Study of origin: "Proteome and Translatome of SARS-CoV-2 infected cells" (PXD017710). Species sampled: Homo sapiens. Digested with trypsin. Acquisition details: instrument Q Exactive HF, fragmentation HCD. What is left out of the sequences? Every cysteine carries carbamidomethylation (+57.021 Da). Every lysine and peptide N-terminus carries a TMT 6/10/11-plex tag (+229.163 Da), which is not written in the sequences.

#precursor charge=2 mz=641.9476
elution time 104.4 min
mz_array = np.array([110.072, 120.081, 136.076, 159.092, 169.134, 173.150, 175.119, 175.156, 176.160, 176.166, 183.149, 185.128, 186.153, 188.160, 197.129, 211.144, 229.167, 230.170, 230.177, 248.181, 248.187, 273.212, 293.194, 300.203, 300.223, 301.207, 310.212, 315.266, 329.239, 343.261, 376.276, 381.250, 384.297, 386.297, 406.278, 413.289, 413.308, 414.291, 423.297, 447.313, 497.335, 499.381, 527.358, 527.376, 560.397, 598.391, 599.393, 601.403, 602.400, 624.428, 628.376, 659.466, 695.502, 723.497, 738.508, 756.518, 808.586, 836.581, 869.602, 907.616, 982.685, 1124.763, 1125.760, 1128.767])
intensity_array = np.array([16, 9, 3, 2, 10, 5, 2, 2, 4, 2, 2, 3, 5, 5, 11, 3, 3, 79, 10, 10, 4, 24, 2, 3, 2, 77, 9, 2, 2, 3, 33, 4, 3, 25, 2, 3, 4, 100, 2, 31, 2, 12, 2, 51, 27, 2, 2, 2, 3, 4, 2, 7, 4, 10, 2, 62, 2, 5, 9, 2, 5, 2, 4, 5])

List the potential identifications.
ALLPVLAK
Confidence: confident, 99%

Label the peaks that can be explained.
376.276 (y1), 447.313 (y2), 560.397 (y3), 659.466 (y4), 756.518 (y5), 869.602 (y6), 982.685 (y7), 301.207 (b1), 414.291 (b2), 527.376 (b3), 624.428 (b4), 723.497 (b5), 836.581 (b6), 907.616 (b7), 273.212 (a1), 386.297 (a2), 499.381 (a3), 695.502 (a5), 808.586 (a6), 169.134 (internal-PV-CO), 183.149 (internal-LP-CO), 185.128 (internal-LA), 197.129 (internal-PV), 211.144 (internal-LP), 310.212 (internal-LPV), 381.250 (internal-PVLA), 423.297 (internal-LLPV), 230.170 (cleaved tag)

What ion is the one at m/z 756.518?
The identity of the m/z 756.518 peak is y5: the last 5 residues (PVLAK), charge 1+.

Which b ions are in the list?
b1, b2, b3, b4, b5, b6 and b7.

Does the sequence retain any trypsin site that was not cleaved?
No missed sites.